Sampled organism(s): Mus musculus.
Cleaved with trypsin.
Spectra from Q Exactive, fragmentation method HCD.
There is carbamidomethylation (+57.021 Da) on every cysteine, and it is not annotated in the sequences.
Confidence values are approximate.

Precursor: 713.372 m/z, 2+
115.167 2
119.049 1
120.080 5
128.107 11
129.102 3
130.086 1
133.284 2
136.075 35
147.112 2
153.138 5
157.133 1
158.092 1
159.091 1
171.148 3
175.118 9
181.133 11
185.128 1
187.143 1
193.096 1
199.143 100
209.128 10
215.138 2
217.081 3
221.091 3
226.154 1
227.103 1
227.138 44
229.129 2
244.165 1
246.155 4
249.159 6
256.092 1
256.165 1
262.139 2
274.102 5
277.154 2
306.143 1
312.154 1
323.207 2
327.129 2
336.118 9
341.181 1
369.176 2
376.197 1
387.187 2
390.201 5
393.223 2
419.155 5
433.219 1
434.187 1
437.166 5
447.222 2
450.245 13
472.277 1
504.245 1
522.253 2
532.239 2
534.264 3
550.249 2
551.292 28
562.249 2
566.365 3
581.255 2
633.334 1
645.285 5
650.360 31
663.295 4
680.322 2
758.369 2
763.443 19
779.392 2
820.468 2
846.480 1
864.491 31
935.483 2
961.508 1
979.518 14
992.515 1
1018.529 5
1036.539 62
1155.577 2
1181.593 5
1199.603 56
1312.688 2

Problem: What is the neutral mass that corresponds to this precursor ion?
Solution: Multiplying (m/z − 1.00728) by 2 gives a neutral mass of 1424.729 Da.

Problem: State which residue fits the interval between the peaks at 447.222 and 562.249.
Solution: Gap 115.027: aspartate (D), residue mass 115.027.

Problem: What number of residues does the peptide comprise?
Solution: 13 residues.

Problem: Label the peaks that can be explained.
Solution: y1 +R (175.12), y2 +A (246.16), y3 +F (393.22), y4 +G (450.25), y5 +T (551.29), y6 +V (650.36), y7 +L (763.44), y8 +T (864.49), y9 +D (979.52), y10 +G (1036.54), y11 +Y (1199.60), y12 +L (1312.69), b2 +[Acetyl]-AL (227.14), b3 +Y (390.20), b4 +G (447.22), b5 +D (562.25), b6 +T (663.30), y1-NH3 (158.09), y2-NH3 (229.13), y3-NH3 (376.20), y4-NH3 (433.22), y5-NH3 (534.26), y6-NH3 (633.33), y8-H2O (846.48), y9-H2O (961.51), y10-H2O (1018.53), y11-H2O (1181.59), b2-H2O (209.13), b6-H2O (645.29), b7-H2O (758.37), a2 (199.14), internal-TL-CO (187.14), internal-YG-CO (193.10), internal-TL (215.14), internal-DT (217.08), internal-YG (221.09), internal-LY-CO (249.16), internal-GDT-H2O (256.09), internal-GDT (274.10), internal-LY (277.15), internal-TGF (306.14), internal-YGD (336.12), internal-GDTL (387.19), internal-YGDT (437.17), imm F (120.08), imm Y (136.08)

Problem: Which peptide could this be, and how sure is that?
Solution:
1) [Acetyl]-ALYGDTLVTGFAR, probability 85%

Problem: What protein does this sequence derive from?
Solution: Methylcrotonoyl-CoA carboxylase beta chain, mitochondrial (Mccc2, Q3ULD5), residues 349 to 361.